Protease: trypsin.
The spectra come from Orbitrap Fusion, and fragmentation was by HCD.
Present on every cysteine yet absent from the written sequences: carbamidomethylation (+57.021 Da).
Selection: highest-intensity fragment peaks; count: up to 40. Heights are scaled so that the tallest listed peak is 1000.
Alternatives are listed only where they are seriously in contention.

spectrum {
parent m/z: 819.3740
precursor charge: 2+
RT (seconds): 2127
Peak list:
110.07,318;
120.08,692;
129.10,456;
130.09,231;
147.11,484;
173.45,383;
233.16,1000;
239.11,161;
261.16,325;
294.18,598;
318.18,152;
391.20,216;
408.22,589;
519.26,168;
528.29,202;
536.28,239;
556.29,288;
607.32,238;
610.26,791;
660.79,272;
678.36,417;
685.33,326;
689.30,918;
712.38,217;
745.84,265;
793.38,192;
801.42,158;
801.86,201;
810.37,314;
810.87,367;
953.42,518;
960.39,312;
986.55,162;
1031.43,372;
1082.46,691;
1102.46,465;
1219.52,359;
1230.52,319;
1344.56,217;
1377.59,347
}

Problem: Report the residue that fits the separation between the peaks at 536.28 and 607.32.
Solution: The distance between the peaks is 71.04, which fits the residue mass of alanine (A), 71.04.

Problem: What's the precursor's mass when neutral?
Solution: Applying (m/z − 1.00728) × 2 yields 1636.733 Da.

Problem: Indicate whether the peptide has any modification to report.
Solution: No, none to report.

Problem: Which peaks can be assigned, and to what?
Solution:
* 147.11 = y1 +K
* 294.18 = y2 +F
* 408.22 = y3 +N
* 536.28 = y4 +Q
* 607.32 = y5 +A
* 678.36 = y6 +A
* 793.38 = y7 +D
* 953.42 = y8 +C
* 1082.46 = y9 +E
* 1219.52 = y10 +H
* 610.26 = y10++
* 660.79 = y11++ +T
* 1377.59 = y12 +G
* 689.30 = y12++
* 745.84 = y13++ +I
* 261.16 = b2 +FI
* 318.18 = b3 +G
* 556.29 = b5 +TH
* 685.33 = b6 +E
* 960.39 = b8 +CD
* 1031.43 = b9 +A
* 1102.46 = b10 +A
* 1230.52 = b11 +Q
* 1344.56 = b12 +N
* 129.10 = y1-H2O
* 130.09 = y1-NH3
* 391.20 = y3-NH3
* 519.26 = y4-NH3
* 233.16 = a2
* 528.29 = a5
* 810.37 = precursor-H2O++
* 810.87 = precursor-NH3++
* 239.11 = TH internal
* 110.07 = imm. H
* 120.08 = imm. F

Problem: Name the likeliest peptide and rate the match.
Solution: FIGTHECDAAQNFK (secure)

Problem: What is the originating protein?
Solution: Dioxygenase (SMUL_0854, A0AA86AKA9, Sulfurospirillum multivorans), residues 243 to 256.

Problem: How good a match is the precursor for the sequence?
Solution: Calc. m/z 819.3725, error +1.9 ppm.

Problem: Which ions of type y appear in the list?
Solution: y1, y2, y3, y4, y5, y6, y7, y8, y9, y10, y11, y12 and y13.